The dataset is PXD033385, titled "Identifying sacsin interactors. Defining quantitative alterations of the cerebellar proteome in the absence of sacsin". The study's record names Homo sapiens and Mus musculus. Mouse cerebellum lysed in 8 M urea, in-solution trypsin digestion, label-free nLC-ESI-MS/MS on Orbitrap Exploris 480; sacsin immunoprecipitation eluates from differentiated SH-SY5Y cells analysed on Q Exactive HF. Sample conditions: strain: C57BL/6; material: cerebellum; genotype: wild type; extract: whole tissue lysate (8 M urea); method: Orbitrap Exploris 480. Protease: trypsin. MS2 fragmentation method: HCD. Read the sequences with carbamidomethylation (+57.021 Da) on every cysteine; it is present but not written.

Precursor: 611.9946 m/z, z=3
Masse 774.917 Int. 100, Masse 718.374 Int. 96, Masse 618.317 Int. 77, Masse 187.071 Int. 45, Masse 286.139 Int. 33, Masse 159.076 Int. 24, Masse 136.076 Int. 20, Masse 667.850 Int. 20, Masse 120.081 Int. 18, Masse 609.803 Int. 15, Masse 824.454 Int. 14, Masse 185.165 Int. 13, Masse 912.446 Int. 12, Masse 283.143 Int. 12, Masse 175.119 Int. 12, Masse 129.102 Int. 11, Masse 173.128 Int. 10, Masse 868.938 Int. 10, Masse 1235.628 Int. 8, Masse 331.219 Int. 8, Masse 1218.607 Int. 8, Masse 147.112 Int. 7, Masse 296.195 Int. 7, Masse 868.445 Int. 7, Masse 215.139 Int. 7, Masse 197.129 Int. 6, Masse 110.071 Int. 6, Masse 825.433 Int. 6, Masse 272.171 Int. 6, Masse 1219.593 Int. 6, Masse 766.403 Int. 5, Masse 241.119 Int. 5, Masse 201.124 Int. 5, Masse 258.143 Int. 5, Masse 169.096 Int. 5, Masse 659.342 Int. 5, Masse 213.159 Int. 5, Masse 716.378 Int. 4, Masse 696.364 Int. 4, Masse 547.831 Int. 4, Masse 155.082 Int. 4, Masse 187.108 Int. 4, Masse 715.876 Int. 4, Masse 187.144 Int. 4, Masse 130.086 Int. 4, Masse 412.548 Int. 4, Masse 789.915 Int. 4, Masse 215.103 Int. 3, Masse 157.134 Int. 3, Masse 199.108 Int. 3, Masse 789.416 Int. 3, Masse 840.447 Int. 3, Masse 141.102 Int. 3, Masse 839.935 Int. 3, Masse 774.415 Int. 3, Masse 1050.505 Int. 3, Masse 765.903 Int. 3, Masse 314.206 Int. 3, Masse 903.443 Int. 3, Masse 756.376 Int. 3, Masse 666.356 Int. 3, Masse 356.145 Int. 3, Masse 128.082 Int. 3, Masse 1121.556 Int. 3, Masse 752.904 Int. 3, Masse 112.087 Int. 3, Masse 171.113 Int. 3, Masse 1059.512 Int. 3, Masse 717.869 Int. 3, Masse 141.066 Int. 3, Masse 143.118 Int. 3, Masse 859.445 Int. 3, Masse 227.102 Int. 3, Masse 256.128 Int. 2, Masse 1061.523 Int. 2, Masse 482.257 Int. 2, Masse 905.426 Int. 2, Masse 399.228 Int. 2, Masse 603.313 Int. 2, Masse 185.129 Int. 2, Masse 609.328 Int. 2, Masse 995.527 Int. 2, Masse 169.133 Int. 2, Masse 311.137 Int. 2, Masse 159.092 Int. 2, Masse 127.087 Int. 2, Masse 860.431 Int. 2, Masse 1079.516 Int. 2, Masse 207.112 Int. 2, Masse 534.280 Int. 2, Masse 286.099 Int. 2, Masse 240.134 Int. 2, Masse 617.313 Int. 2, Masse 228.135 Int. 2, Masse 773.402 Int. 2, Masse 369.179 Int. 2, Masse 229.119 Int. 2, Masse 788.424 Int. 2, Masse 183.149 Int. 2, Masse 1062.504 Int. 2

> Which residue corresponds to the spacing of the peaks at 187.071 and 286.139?
Gap of 99.068 observed, consistent with residue mass 99.068 for valine (V).

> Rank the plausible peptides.
1) DAVITVPAFFNQAERR 0.90

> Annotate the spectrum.
* 112.087 = imm. R-NH3
* 120.081 = imm. F
* 141.102 = internal PA-CO
* 143.118 = internal AV-CO
* 159.076 = a2
* 169.096 = internal PA
* 169.133 = internal VP-CO
* 171.113 = internal AV
* 173.128 = internal TV-CO
* 175.119 = y1
* 185.165 = internal VI-CO
* 187.071 = b2
* 187.144 = internal IT-CO
* 197.129 = internal VP
* 201.124 = internal TV
* 213.159 = internal VI
* 215.139 = internal IT
* 258.143 = a3
* 286.139 = b3
* 296.195 = internal VIT-H2O
* 314.206 = internal VIT
* 331.219 = y2
* 482.257 = b5-H2O
* 609.803 = y10-NH3++
* 618.317 = y10++
* 659.342 = y11-NH3++
* 667.850 = y11++
* 718.374 = y12++
* 756.376 = y6-NH3
* 766.403 = y13-NH3++
* 773.402 = y6
* 774.917 = y13++
* 824.454 = y14++
* 903.443 = y7-NH3
* 1050.505 = y8-NH3
* 1121.556 = y9-NH3
* 1218.607 = y10-NH3
* 1235.628 = y10

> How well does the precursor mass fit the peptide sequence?
Expected m/z 611.9917; deviation +4.7 ppm.

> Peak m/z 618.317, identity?
The ion y10++ gives the peak at m/z 618.317; it corresponds to the last 10 residues (PAFFNQAERR), charge 2+.